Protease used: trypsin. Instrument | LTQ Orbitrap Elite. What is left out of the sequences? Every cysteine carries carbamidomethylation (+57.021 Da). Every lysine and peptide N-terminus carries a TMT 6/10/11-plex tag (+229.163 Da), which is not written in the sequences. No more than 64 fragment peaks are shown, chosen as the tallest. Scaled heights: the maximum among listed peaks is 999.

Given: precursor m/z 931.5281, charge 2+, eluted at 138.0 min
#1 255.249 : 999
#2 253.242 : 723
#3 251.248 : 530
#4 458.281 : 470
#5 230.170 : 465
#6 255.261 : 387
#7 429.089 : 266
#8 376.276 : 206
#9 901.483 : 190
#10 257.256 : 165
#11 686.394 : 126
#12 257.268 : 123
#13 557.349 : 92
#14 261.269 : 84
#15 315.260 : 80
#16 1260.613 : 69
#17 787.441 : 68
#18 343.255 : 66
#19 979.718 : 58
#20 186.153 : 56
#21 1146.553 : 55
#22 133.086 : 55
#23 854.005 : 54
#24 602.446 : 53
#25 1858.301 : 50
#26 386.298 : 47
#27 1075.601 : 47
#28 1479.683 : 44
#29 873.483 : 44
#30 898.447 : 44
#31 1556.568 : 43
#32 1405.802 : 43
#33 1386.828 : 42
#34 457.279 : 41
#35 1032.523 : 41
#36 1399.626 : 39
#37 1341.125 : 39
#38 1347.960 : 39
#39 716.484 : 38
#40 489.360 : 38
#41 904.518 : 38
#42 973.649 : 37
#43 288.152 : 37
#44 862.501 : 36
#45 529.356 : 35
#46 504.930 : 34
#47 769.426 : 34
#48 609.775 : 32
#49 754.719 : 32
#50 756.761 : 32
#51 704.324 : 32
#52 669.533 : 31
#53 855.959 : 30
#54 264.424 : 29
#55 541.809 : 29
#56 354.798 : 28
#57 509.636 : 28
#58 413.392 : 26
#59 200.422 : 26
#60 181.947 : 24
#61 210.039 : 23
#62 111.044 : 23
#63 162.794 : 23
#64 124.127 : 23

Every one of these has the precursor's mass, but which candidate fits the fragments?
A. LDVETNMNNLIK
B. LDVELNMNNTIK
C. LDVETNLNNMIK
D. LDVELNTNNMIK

LDVETNMNNLIK, listed as A. The b and y ions that match come to 12 for A, 6 for B, 9 for C and 6 for D.

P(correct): 99%
Marked peaks: 230.170 intact tag, 315.260 a1, 343.255 b1, 376.276 y1, 458.281 b2, 489.360 y2, 529.356 a3, 557.349 b3, 602.446 y3, 686.394 b4, 716.484 y4, 769.426 b5-H2O, 787.441 b5, 873.483 a6, 901.483 b6, 1032.523 b7, 1260.613 b9